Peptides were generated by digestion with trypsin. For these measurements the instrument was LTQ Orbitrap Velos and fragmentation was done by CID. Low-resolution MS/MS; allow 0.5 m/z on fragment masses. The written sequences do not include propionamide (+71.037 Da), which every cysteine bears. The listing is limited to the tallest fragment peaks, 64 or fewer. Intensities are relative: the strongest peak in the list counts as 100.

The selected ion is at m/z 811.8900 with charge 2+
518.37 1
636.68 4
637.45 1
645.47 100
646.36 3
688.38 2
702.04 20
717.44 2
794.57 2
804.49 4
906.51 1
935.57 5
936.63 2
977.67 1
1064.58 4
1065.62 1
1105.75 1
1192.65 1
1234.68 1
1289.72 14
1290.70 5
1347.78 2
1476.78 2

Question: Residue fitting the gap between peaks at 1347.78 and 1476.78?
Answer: The spacing of 129.00 matches glutamate (E), whose residue mass is 129.04.

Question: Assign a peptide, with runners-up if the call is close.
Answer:
- GYLPQEMSAQELEK	confident

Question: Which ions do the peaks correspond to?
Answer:
518.37  y4
636.68  y11-H2O^2
645.47  y11^2
688.38  b6
702.04  y12^2
717.44  y6
804.49  y7
906.51  b8
935.57  y8
936.63  y8 isotope
1064.58  y9
1065.62  y9 isotope
1234.68  b11
1289.72  y11
1290.70  y11 isotope
1347.78  b12
1476.78  b13

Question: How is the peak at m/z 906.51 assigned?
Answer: The peak at m/z 906.51 is the ion b8, which here means the first 8 residues (GYLPQEMS), charge 1+.

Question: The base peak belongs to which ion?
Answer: m/z 645.47: y11^2, the last 11 residues (PQEMSAQELEK), charge 2+.

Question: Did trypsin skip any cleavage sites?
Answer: No missed sites.